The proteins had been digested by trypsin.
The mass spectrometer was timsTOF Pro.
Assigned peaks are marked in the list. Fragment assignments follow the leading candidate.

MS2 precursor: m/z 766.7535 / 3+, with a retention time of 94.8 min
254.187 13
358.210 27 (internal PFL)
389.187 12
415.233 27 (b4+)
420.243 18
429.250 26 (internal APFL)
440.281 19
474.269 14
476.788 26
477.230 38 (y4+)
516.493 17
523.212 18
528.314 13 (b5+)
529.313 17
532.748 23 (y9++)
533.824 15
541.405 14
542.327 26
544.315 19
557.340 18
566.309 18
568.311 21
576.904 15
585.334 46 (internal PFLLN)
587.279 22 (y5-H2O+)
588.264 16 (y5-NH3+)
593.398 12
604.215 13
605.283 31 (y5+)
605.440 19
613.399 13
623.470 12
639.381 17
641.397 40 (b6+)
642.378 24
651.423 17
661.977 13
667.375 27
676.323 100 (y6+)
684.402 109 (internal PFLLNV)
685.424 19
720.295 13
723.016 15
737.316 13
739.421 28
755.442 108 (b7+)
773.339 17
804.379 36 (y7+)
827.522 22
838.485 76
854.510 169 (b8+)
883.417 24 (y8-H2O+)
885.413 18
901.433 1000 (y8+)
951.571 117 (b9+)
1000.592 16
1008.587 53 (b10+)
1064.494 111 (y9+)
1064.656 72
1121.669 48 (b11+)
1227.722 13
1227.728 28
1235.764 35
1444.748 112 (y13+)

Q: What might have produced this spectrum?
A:
* VAPFLLNVPGLLYPQAQDNTK (99%)

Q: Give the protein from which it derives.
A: Prosaposin (A0A8K9VAZ6, Oncorhynchus mykiss), residues 161 to 181 (not unique: other genes encoding it, 5).

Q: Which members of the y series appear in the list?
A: y4, y5, y6, y7, y8, y9 and y13.

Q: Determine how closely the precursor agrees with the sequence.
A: Expected m/z 766.7546; deviation -1.4 ppm.